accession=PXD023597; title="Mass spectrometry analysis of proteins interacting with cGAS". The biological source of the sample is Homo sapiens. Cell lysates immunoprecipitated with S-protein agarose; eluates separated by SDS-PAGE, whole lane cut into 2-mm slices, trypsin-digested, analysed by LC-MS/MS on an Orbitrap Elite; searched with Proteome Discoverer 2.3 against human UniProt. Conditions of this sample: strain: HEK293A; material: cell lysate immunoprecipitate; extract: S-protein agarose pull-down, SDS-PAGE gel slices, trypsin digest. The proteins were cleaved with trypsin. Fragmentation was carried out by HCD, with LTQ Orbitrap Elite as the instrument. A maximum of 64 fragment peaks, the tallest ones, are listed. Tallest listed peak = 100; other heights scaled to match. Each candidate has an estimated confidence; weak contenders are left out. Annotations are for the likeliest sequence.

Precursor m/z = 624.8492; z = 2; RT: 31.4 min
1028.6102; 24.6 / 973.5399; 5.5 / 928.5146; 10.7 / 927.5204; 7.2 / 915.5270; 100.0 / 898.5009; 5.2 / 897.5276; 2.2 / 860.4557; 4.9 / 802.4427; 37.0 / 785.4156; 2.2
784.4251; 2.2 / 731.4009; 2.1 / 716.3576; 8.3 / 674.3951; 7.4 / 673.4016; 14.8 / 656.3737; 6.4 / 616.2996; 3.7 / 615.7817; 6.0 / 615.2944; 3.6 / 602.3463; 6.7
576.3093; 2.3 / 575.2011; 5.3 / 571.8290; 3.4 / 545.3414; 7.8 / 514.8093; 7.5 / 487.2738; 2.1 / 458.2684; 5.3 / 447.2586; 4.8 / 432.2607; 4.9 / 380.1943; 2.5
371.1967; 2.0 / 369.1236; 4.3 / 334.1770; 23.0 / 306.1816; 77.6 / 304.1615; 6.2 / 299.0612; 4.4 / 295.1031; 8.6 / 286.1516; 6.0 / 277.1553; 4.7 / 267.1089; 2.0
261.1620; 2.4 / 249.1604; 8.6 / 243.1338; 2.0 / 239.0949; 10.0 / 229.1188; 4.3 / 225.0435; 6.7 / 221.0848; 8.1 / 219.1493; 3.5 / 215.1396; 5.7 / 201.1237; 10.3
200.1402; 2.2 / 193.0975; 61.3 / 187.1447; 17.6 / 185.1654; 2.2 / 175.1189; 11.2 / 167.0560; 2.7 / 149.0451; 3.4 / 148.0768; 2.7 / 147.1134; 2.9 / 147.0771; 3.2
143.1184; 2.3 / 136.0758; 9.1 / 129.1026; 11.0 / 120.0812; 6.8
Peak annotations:
- 175.1189: y1
- 304.1615: y2
- 432.2607: y3
- 545.3414: y4
- 673.4016: y5
- 802.4427: y6
- 915.5270: y7
- 458.2684: y7 2+
- 1028.6102: y8
- 514.8093: y8 2+
- 334.1770: b2
- 447.2586: b3
- 576.3093: b4
- 286.1516: y2-H2O
- 656.3737: y5-NH3
- 784.4251: y6-H2O
- 785.4156: y6-NH3
- 898.5009: y7-NH3
- 928.5146: b7-NH3
- 193.0975: a1
- 306.1816: a2
- 215.1396: LE-CO internal
- 243.1338: LE internal
- 136.0758: immonium Y
ID: (+57.02)-YLLEQLKER
Confidence: 85%
Next best: anything else, probability 15%
Mods: carbamidomethylation on the N-terminus
Elemental formula: C56H93N15O17
Theoretical neutral mass: 1247.6874 Da
Backbone bonds with an ion: 8 of 8
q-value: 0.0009
Source protein: Cyclic GMP-AMP synthase (CGAS, Q8N884)
Position in protein: 415-423
Taxon: Homo sapiens